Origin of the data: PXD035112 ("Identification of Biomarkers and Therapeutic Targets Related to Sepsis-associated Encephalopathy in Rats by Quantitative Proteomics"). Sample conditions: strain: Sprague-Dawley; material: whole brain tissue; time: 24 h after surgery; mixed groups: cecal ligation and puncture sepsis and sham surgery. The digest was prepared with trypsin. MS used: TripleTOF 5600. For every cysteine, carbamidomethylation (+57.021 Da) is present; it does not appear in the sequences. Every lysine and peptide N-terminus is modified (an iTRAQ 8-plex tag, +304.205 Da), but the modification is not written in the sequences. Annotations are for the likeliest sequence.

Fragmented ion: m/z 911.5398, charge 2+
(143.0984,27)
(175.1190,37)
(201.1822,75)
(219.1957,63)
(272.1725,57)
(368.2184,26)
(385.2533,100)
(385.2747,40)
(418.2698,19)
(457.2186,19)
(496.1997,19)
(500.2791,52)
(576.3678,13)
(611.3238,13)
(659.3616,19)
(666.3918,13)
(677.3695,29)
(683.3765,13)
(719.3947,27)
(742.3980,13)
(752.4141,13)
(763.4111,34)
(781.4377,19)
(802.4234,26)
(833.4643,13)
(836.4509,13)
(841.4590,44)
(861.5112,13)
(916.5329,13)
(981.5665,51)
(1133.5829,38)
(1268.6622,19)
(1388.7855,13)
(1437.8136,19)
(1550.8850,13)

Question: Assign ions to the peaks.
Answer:
y1: 175.12
y2: 272.17
y3: 385.25
y4: 500.28
y5-H2O: 611.32
b7²⁺: 719.39
y6: 742.40
y7: 841.46
b3: 981.57
y9: 1388.79
b7: 1437.81
b8: 1550.89

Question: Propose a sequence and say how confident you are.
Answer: {"EKDVLEDIPR": "firm"}

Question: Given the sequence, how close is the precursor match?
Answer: The expected m/z is 911.5301, making the error +10.6 ppm.

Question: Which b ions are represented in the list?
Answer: b3, b7 and b8.

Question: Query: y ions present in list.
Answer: y1, y2, y3, y4, y6, y7 and y9.